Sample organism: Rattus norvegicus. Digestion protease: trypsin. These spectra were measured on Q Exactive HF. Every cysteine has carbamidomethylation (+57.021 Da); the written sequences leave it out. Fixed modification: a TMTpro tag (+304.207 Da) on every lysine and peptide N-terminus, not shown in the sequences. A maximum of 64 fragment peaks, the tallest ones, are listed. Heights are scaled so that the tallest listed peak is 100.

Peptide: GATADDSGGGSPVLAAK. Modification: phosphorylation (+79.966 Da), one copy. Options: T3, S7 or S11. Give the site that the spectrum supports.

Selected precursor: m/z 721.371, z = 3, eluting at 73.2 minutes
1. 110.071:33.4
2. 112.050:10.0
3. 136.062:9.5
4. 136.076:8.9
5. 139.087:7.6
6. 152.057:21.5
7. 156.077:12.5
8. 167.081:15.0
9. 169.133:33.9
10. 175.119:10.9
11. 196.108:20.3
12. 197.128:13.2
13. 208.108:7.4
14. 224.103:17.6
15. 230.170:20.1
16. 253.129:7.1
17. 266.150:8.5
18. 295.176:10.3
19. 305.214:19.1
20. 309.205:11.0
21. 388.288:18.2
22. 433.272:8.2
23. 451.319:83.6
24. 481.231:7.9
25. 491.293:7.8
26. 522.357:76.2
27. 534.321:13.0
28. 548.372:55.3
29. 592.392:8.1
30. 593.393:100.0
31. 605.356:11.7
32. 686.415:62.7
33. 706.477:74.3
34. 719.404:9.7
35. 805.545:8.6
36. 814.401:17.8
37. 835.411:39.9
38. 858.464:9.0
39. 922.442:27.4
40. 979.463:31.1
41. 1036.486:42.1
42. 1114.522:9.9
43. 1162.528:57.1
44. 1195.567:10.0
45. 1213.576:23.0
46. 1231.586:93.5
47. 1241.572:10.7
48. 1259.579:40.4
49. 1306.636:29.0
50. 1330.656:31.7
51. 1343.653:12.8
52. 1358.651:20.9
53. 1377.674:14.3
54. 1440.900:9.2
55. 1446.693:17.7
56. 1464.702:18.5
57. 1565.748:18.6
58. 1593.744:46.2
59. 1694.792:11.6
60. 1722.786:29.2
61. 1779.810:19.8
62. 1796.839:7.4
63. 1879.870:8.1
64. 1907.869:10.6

The signal assigned to b7 at 922.442, b8 at 979.463 and b9 at 1036.486 is compatible with S11 and not with S7. The signal assigned to b6 at 835.411, b8 at 979.463 and b9 at 1036.486 is compatible with S11 and not with T3. The site is S11, and the peptide is written GATADDSGGGS[Phospho]PVLAAK.

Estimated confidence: 99%
Annotation:
- y3, 593.39
- y1, 451.32
- y2, 522.36
- y4, 706.48
- b11-H3PO4, 1162.53
- b9, 1036.49
- b12-H3PO4, 1259.58
- b6, 835.41
- int PV-CO, 169.13
- b8, 979.46
- b7, 922.44
- b13-H3PO4, 1358.65
- whole tag, 305.21
- int PV, 197.13
- b3, 534.32
- b4, 605.36
- y5, 805.55
- b2, 433.27